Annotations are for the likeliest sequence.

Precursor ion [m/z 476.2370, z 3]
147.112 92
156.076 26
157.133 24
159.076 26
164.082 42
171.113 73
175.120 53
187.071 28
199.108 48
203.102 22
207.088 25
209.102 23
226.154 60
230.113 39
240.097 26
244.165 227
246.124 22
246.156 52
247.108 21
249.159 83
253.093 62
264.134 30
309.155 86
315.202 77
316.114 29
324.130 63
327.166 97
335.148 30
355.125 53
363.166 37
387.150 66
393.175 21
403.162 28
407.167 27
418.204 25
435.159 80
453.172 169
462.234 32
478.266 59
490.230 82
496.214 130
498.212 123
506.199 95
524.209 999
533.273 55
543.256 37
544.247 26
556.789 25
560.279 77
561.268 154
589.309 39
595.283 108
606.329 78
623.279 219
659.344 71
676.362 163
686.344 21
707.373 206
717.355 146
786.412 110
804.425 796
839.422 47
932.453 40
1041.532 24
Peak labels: 147.112 is y1+, 159.076 is internal-N[+0.9840]A-CO, 171.113 is internal-AV, 187.071 is internal-N[+0.9840]A, 199.108 is internal-PT, 226.154 is y2-H2O+, 230.113 is internal-TQ, 244.165 is y2+, 253.093 is b2+, 309.155 is internal-PTQ-H2O, 315.202 is y3+, 316.114 is internal-N[+0.9840]AE, 324.130 is b3+, 327.166 is internal-PTQ, 363.166 is internal-QYA, 387.150 is internal-N[+0.9840]AEA, 393.175 is internal-TQY, 435.159 is b4-H2O+, 453.172 is b4+, 478.266 is y4+, 490.230 is internal-PTQY, 496.214 is a5+, 506.199 is b5-H2O+, 524.209 is b5+, 561.268 is internal-PTQYA, 595.283 is a6+, 606.329 is y5+, 623.279 is b6+, 707.373 is y6+, 786.412 is y7-H2O+, 804.425 is y7+
Putative IDs: {"HN[+0.9840]AEAVPTQYAPK": "98%"}
Calculated monoisotopic mass: 1425.6888 Da; Intensity explained: 74%; Bonds covered: 11 of 12; Species: Caenorhabditis elegans; Order not shown by the fragments: H1-N2

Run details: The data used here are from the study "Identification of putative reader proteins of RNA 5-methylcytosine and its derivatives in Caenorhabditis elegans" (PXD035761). Sample origin: Caenorhabditis elegans. Conditions of this sample: material: whole worm lysate, RNA bait pulldown; time: gravid adult; medium: NGM plates with E. coli HB101. The sample was digested using trypsin. The data come from Q Exactive. Where isotope peaks gave a fragment's charge, it was converted to its singly charged m/z.